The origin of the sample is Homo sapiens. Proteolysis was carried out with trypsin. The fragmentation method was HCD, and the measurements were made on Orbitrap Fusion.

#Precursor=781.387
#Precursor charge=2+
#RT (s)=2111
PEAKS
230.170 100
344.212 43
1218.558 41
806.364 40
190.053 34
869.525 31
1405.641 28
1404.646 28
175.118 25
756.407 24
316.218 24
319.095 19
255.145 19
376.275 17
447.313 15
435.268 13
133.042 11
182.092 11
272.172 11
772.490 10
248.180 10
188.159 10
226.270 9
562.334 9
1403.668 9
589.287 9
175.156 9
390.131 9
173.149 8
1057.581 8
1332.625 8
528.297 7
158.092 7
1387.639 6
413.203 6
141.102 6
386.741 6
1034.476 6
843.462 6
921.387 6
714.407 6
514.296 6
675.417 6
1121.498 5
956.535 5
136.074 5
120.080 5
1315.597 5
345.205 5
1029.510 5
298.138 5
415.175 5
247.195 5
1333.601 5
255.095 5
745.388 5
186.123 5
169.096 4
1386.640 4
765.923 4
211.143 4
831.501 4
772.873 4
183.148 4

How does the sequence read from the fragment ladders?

From precursor m/z 781.387 and charge 2+, the neutral mass comes to 1560.759 Da.

Stepping through the y ions from the C-terminus, beginning from water plus a proton (19.018):
y1 175.118: +156.100 = R
y2 272.172: +97.054 = P
y? 806.364: +534.192 = a gap (residues unknown)
y? 921.387: +115.023 = D
y? 1034.476: +113.089 = L/I
y? 1121.498: +87.022 = S
y? 1218.558: +97.060 = P
What remains between the final y ion and the whole peptide (MH+)? 343.21 = N with the terminal +229.16

b series, read from the N-terminus, beginning at a proton (1.007):
b1 344.212: +343.205 = N with the terminal +229.16
b3 528.297: +184.085 = a gap consistent with P + S
b5 756.407: +228.110 = a gap consistent with D + L/I, or E + V, or M + P
b7 1029.510: +273.103 = a gap consistent with C(+57.02) + L/I, or S + W
b? 1387.639: +358.129 = a gap (residues unknown)
Between the last b ion and the whole peptide (MH+ - H2O): 156.12 = R

Between the cleavages of b 1029.510 and y 272.172, by the precursor mass: 261.09 = a gap consistent with C(+57.02) + T, or F + N, or M(+15.99) + N

From these steps alone: (tmt)-NPSLD{273.103}{261.09}PR. Read L as L or I.

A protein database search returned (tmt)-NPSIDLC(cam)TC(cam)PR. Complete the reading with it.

Gap 273.103 -> LC(cam) (273.115)
Gap 261.09 -> TC(cam) (261.078)
Total: 1560.759 Da calculated, 1560.759 Da from the precursor.

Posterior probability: 0.99
Peaks accounted for:
y1 175.118
y2 272.172
y6 806.364
y7 921.387
y8 1034.476
y9 1121.498
y10 1218.558
b1 344.212
b3 528.297
b5 756.407
b7 1029.510
b10 1387.639
y1-NH3 158.092
y2-NH3 255.145
y3-NH3 415.175
a1 316.218
precursor-NH3 2+ 772.873
int(PSID) 413.203
imm. C(cam) 133.042
whole tag 230.170